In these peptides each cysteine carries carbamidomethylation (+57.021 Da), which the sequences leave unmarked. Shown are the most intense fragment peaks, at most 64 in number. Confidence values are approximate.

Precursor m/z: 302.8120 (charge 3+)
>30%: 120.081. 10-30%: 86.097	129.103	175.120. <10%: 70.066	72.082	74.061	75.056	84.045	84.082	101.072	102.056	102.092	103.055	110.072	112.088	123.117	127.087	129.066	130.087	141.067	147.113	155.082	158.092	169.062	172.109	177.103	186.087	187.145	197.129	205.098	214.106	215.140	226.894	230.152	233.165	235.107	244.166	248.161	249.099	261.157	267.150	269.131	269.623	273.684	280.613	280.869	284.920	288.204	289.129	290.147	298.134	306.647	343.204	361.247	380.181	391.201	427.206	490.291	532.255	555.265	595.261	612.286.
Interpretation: FFGQHDR (firm, 99%)
Calculated monoisotopic mass: 905.4144 Da | Precursor error: -0.3 ppm | Explained intensity: 58% | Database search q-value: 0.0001 | Residues whose order the peaks leave open: none
Annotation: 120.081 Imm-F, 175.120 y1, 427.206 y3, 306.647 y5(2+), 269.623 y4-NH3(2+), 214.106 y3(2+), 612.286 y5, 84.045 Imm-Q-NH3, 110.072 Imm-H, 101.072 Imm-Q, 290.147 y2, 380.181 y6(2+), 269.131 y4-H2O(2+), 267.150 a2, 555.265 y4, 186.087 internal-GQ, 112.088 Imm-R-NH3, 205.098 internal-FG, 177.103 internal-FG-CO, 595.261 y5-NH3, 158.092 y1-NH3, 298.134 y5-NH3(2+)

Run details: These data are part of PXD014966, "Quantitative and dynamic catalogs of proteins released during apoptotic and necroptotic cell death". Taxon: Homo sapiens. Peptides were produced with trypsin as the protease. Ion dissociation was performed by HCD.